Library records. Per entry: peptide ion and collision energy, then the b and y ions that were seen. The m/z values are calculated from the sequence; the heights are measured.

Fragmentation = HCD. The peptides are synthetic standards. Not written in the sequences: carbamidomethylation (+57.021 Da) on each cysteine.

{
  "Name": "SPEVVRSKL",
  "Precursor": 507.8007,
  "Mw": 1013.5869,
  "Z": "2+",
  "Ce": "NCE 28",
  "msms": {"132.102": [4, "y1"], "185.092": [28, "b2"], "260.197": [2, "y2"], "314.135": [33, "b3"], "347.229": [4, "y3"], "413.203": [16, "b4"], "415.758": [15, "y7^2"], "442.253": [48, "b8^2"], "464.285": [100, "y8^2"], "503.330": [16, "y4"], "512.271": [5, "b5"], "602.398": [48, "y5"], "668.373": [6, "b6"], "701.467": [44, "y6"], "755.405": [3, "b7"], "830.509": [55, "y7"], "883.500": [5, "b8"], "927.562": [2, "y8"]}
}

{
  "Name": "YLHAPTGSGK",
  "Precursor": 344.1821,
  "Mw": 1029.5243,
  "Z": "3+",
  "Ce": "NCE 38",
  "msms": {"146.087": [3, "y3^2"], "147.113": [59, "y1"], "204.134": [86, "y2"], "207.610": [3, "b3^2"], "273.648": [1, "y6^2"], "277.155": [2, "b2"], "291.166": [48, "y3"], "348.188": [67, "y4"], "377.696": [5, "y8^2"], "414.214": [100, "b3"], "449.235": [36, "y5"], "485.251": [14, "b4"], "546.288": [34, "y6"], "617.325": [14, "y7"]}
}

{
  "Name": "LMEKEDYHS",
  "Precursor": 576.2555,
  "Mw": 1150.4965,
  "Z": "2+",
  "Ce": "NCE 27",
  "msms": {"106.050": [5, "y1"], "243.109": [21, "y2"], "245.132": [41, "b2"], "374.174": [16, "b3"], "389.672": [8, "y6^2"], "406.172": [46, "y3"], "454.193": [25, "y7^2"], "519.714": [72, "y8^2"], "521.199": [11, "y4"], "523.734": [72, "b8^2"], "631.312": [6, "b5"], "650.242": [29, "y5"], "746.339": [56, "b6"], "778.337": [42, "y6"], "907.379": [100, "y7"], "909.402": [39, "b7"], "1038.420": [27, "y8"]}
}

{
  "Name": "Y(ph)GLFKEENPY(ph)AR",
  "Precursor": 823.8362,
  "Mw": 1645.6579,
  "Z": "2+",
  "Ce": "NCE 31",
  "msms": {"175.119": [33, "y1"], "246.156": [7, "y2"], "301.058": [12, "b2"], "414.142": [62, "b3"], "543.734": [24, "y8^2"], "561.211": [10, "b4"], "586.238": [100, "y4"], "617.269": [45, "y9^2"], "673.811": [9, "y10^2"], "700.281": [61, "y5"], "829.324": [35, "y6"], "947.391": [20, "b7"], "958.367": [56, "y7"], "1061.434": [38, "b8"], "1086.462": [47, "y8"], "1233.530": [10, "y9"]}
}

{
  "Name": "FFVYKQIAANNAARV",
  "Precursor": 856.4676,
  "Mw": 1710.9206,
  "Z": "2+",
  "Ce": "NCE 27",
  "msms": {"274.187": [6, "y2"], "295.144": [57, "b2"], "345.224": [5, "y3"], "394.213": [59, "b3"], "416.262": [4, "y4"], "530.305": [9, "y5"], "557.276": [13, "b4"], "578.333": [28, "y11^2"], "644.347": [17, "y6"], "659.865": [47, "y12^2"], "685.371": [8, "b5"], "709.399": [43, "y13^2"], "715.385": [38, "y7"], "782.933": [14, "y14^2"], "786.422": [74, "y8"], "797.928": [16, "b14^2"], "813.429": [28, "b6"], "899.506": [60, "y9"], "926.513": [26, "b7"], "997.551": [10, "b8"], "1027.564": [100, "y10"], "1068.588": [3, "b9"], "1155.659": [40, "y11"], "1318.723": [26, "y12"], "1417.791": [6, "y13"]}
}

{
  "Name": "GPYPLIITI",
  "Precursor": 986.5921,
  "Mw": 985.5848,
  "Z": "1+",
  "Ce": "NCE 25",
  "msms": {"155.081": [2, "b2"], "233.150": [2, "y2"], "318.145": [7, "b3"], "415.198": [7, "b4"], "528.282": [30, "b5"], "641.366": [100, "b6"], "669.455": [63, "y6"], "754.450": [99, "b7"], "832.518": [5, "y7"], "855.497": [27, "b8"]}
}

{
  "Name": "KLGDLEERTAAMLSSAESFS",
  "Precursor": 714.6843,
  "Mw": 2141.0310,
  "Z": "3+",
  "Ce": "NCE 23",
  "msms": {"106.050": [6, "y1"], "253.118": [28, "y2"], "340.150": [6, "y3"], "658.337": [22, "b12^2"], "714.879": [61, "b13^2"], "758.395": [22, "b14^2"], "801.911": [22, "b15^2"], "837.430": [33, "b16^2"], "901.951": [78, "b17^2"], "945.467": [100, "b18^2"], "1019.002": [11, "b19^2"]}
}

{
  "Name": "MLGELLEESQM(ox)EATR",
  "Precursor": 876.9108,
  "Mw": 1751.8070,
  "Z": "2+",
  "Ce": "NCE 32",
  "msms": {"175.119": [15, "y1"], "245.132": [47, "b2"], "276.167": [15, "y2"], "302.153": [30, "b3"], "347.204": [21, "y3"], "431.196": [48, "b4"], "476.246": [11, "y4"], "544.280": [26, "b5"], "605.274": [3, "y10^2"], "623.282": [11, "y5"], "657.364": [6, "b6"], "661.816": [3, "y11^2"], "751.340": [13, "y6"], "786.407": [3, "b7"], "838.372": [44, "y7"], "967.415": [62, "y8"], "1096.458": [100, "y9"], "1209.542": [69, "y10"], "1322.626": [30, "y11"], "1451.668": [4, "y12"], "1508.690": [22, "y13"]}
}

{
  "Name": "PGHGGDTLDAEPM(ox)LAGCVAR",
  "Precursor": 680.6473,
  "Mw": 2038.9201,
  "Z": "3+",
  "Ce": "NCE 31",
  "msms": {"155.081": [2, "b2"], "175.119": [6, "y1"], "246.156": [2, "y2"], "292.140": [6, "b3"], "311.633": [2, "b7^2"], "349.162": [2, "b4"], "368.175": [2, "b8^2"], "425.688": [36, "b9^2"], "447.220": [6, "y8^2"], "461.207": [13, "b10^2"], "495.747": [100, "y9^2"], "505.255": [6, "y4"], "521.210": [12, "b6"], "525.728": [3, "b11^2"], "562.277": [52, "y5"], "574.254": [11, "b12^2"], "622.258": [11, "b7"], "633.314": [62, "y6"], "647.772": [6, "b13^2"], "653.300": [1, "y12^2"], "735.342": [12, "b8"], "746.398": [59, "y7"], "850.369": [32, "b9"], "893.433": [19, "y8"], "921.406": [30, "b10"], "990.486": [41, "y9"], "1050.449": [54, "b11"], "1294.537": [2, "b13"]}
}

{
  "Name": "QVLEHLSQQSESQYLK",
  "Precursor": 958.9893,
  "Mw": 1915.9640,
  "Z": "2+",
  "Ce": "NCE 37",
  "msms": {"147.113": [100, "y1"], "228.134": [86, "b2"], "260.197": [68, "y2"], "341.218": [31, "b3"], "423.260": [64, "y3"], "470.261": [19, "b4"], "532.280": [6, "b9^2"], "551.319": [17, "y4"], "607.320": [39, "b5"], "638.351": [56, "y5"], "720.404": [38, "b6"], "724.362": [13, "y12^2"], "767.393": [17, "y6"], "807.436": [25, "b7"], "854.425": [42, "y7"], "935.495": [18, "b8"], "982.484": [21, "y8"], "1063.553": [6, "b9"], "1110.543": [10, "y9"], "1197.575": [69, "y10"], "1310.659": [35, "y11"], "1366.660": [10, "b12"], "1447.718": [21, "y12"], "1576.760": [8, "y13"]}
}

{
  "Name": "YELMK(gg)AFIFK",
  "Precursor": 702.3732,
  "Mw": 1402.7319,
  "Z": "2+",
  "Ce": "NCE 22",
  "msms": {"147.113": [33, "y1"], "293.113": [92, "b2"], "294.181": [33, "y2"], "406.197": [38, "b3"], "407.265": [25, "y3"], "499.778": [23, "y7^2"], "556.320": [97, "y8^2"], "625.371": [36, "y5"], "779.376": [28, "b5"], "850.413": [25, "b6"], "867.509": [46, "y6"], "998.549": [68, "y7"], "1110.565": [53, "b8"], "1111.633": [100, "y8"], "1257.634": [22, "b9"]}
}

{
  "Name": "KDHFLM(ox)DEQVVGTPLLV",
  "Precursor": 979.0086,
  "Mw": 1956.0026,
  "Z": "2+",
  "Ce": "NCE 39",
  "msms": {"118.086": [9, "y1"], "231.170": [83, "y2"], "244.129": [25, "b2"], "344.254": [10, "y3"], "381.188": [32, "b3"], "441.307": [62, "y4"], "516.726": [38, "b8^2"], "528.257": [55, "b4"], "580.756": [100, "b9^2"], "630.290": [55, "b10^2"], "641.341": [50, "b5"], "679.824": [9, "b11^2"], "788.376": [26, "b6"], "903.403": [30, "b7"], "1032.446": [31, "b8"], "1160.504": [51, "b9"], "1259.573": [31, "b10"], "1358.641": [11, "b11"]}
}